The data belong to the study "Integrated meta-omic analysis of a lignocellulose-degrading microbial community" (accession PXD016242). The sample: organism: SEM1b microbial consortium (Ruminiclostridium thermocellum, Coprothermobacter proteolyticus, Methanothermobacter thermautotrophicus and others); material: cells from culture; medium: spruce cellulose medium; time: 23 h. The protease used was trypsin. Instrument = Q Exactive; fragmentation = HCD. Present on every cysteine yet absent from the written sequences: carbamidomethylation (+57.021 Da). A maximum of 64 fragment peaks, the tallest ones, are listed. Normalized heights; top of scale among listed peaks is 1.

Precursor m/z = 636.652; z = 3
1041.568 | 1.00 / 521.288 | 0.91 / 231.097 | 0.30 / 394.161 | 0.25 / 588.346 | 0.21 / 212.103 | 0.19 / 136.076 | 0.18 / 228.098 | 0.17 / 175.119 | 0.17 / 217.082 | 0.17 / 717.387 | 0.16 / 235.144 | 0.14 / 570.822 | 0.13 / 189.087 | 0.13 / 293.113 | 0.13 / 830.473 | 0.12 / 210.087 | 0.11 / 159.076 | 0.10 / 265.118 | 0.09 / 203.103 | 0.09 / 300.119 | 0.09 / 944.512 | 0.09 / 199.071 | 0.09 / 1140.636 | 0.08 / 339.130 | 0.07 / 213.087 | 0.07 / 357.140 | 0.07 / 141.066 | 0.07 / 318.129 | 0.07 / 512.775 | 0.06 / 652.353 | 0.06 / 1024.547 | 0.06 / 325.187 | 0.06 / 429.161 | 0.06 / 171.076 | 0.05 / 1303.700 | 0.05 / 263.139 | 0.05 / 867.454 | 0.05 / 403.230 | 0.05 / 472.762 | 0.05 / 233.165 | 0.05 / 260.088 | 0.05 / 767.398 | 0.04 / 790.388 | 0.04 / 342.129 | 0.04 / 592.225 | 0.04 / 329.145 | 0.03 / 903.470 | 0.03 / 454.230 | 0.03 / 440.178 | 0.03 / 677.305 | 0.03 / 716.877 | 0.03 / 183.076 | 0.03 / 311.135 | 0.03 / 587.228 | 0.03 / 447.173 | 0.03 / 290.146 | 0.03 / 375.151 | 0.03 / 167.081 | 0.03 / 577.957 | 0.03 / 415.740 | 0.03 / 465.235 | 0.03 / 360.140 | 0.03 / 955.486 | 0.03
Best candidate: GTSETEYVPNLEGKLDR
Estimated confidence: 99%
Modifications: none
Chemical formula: C81H130N22O31
Monoisotopic mass: 1906.9272 Da
Explained intensity: 89%
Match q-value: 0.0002
From protein: Ig domain protein (Cthe_2348, A3DHX1)
Residues: 46-62
Observed mass: 1906.934 Da
Order not fixed by the main ion series: G1-T2, S3-E4, G13-K14
Ions assigned:
1041.568 | 1.00 y(9)+ / 521.288 | 0.91 y(9)++ / 231.097 | 0.30 internal ET / 394.161 | 0.25 internal TEY / 588.346 | 0.21 y(5)+ / 212.103 | 0.19 internal PN / 136.076 | 0.18 immonium Y / 228.098 | 0.17 b(3)-H2O+ / 175.119 | 0.17 y(1)+ / 217.082 | 0.17 internal SE / 717.387 | 0.16 y(6)+ / 235.144 | 0.14 internal YV-CO / 570.822 | 0.13 y(10)++ / 189.087 | 0.13 internal TS / 293.113 | 0.13 internal EY / 830.473 | 0.12 y(7)+ / 210.087 | 0.11 ? / 159.076 | 0.10 b(2)+ / 265.118 | 0.09 internal EY-CO / 203.103 | 0.09 internal ET-CO / 300.119 | 0.09 internal TSE-H2O / 944.512 | 0.09 y(8)+ / 199.071 | 0.09 internal SE-H2O / 1140.636 | 0.08 y(10)+ / 339.130 | 0.07 ? / 213.087 | 0.07 internal ET-H2O / 357.140 | 0.07 b(4)-H2O+ / 141.066 | 0.07 b(2)-H2O+ / 318.129 | 0.07 internal TSE / 512.775 | 0.06 y(9)-NH3++ / 652.353 | 0.06 y(11)++ / 1024.547 | 0.06 y(9)-NH3+ / 325.187 | 0.06 internal PNL / 429.161 | 0.06 ? / 171.076 | 0.05 internal TS-H2O / 1303.700 | 0.05 y(11)+ / 263.139 | 0.05 internal YV / 867.454 | 0.05 ? / 403.230 | 0.05 y(3)+ / 472.762 | 0.05 y(8)++ / 233.165 | 0.05 ? / 260.088 | 0.05 ? / 767.398 | 0.04 y(13)++ / 790.388 | 0.04 ? / 342.129 | 0.04 internal ETE-H2O / 592.225 | 0.04 ? / 329.145 | 0.03 ? / 903.470 | 0.03 ? / 454.230 | 0.03 internal PNLE / 440.178 | 0.03 ? / 677.305 | 0.03 ? / 716.877 | 0.03 y(12)++ / 183.076 | 0.03 ? / 311.135 | 0.03 ? / 587.228 | 0.03 b(6)-H2O+ / 447.173 | 0.03 internal SETE / 290.146 | 0.03 y(2)+ / 375.151 | 0.03 b(4)+ / 167.081 | 0.03 ? / 577.957 | 0.03 ? / 415.740 | 0.03 y(7)++ / 465.235 | 0.03 ? / 360.140 | 0.03 internal ETE / 955.486 | 0.03 ?